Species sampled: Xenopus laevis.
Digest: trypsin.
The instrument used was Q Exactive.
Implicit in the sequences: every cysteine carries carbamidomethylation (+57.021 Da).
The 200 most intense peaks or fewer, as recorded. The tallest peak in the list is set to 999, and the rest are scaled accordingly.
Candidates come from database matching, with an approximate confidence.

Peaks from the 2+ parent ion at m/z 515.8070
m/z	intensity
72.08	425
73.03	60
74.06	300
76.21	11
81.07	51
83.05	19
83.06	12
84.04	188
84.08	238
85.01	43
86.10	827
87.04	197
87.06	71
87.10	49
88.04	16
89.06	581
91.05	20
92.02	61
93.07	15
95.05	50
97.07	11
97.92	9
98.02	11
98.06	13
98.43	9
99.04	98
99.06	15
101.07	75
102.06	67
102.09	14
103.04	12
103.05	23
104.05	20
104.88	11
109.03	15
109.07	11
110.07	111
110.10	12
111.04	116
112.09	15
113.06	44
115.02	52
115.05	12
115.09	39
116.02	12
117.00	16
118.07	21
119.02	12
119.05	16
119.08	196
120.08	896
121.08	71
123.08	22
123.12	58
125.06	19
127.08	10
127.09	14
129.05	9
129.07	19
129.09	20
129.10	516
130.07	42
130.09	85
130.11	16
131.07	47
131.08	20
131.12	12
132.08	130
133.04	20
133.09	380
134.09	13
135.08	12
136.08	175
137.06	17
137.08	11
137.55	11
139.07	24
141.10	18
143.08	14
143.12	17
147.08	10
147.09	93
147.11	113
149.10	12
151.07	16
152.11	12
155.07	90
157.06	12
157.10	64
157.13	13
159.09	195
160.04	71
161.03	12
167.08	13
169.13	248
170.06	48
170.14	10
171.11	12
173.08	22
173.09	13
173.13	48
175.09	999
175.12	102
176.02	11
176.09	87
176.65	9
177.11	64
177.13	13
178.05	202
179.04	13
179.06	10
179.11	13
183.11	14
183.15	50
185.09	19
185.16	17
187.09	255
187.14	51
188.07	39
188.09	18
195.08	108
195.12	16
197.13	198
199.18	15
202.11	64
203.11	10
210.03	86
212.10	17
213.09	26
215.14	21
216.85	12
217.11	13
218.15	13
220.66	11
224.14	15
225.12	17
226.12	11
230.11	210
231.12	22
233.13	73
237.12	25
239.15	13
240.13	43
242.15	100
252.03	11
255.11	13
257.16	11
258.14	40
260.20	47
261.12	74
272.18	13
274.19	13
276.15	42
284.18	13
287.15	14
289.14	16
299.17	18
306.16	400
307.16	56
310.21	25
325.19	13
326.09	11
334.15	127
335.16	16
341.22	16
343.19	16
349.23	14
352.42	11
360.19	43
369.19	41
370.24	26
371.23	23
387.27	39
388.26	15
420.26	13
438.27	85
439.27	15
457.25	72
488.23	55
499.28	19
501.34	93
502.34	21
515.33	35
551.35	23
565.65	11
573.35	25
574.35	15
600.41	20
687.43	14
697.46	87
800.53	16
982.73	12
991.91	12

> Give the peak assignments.
y1 +K = 147.11, y2 +I = 260.20, y3 +Q = 388.26, y4 +I = 501.34, y5 +V = 600.41, y6 +P = 697.46, y6(2+) = 349.23, b2 +FW = 334.15, y1-18 = 129.10, y1-17 = 130.09, y3-18 = 370.24, y3-17 = 371.23, a2 = 306.16, int(PVI) = 310.21, int(VIQ) = 341.22, int(PVIQ) = 438.27, int(PVIQI) = 551.35, Imm-V = 72.08, Imm-Q-17 = 84.04, Imm-K-17 = 84.08, Imm-L/I = 86.10, Imm-Q = 101.07, Imm-F = 120.08, Imm-W = 159.09, Imm-L/I isotope = 87.10, Imm-F isotope = 121.08, y1-18 isotope = 130.11, a2 isotope = 307.16, b2 isotope = 335.16, y4 isotope = 502.34

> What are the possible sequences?
FWPVIQIK
Assignment confidence: 0.98

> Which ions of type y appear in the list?
y1, y2, y3, y4, y5 and y6.

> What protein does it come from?
Cullin-9 (XELAEV_18026429mg, A0A974HIR8), residues 1251 to 1258 (not unique: other genes encoding it, 1).

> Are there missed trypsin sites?
Count: 0.

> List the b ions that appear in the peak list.
b2.